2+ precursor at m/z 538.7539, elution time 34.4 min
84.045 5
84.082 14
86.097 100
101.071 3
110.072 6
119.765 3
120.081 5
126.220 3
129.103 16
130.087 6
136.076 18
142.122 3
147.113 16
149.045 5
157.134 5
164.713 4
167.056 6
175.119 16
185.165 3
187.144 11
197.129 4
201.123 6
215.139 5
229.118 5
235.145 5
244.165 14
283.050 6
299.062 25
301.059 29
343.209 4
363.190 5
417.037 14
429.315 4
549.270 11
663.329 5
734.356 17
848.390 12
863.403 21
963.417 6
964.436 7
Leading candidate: IDNGQWSEK [99%]
Modifications: none; Chemical formula: C46H69N13O17; Precursor error: -0.2 ppm; Explained intensity: 49%; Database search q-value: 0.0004; Protein match: Intermembrane lipid transfer protein Vps13 (Vps13, A1Z713); Neutral mass: 1075.493 Da; Residues whose order the peaks leave open: G4-Q5, S7-E8
Identified fragments: 147.113: y_1 | 363.190: y_3 | 549.270: y_4 | 734.356: y_6 | 848.390: y_7 | 963.417: y_8 | 229.118: b_2 | 129.103: y_1-H2O | 130.087: y_1-NH3 | 201.123: a_2 | 84.045: imm E-H2O | 84.082: imm K-NH3 | 86.097: imm L/I | 101.071: imm Q

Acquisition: Species of origin: Drosophila melanogaster. Sample details: material: flight muscle. The protease used was trypsin. Precursors were fragmented using HCD; instrument: Q Exactive HF.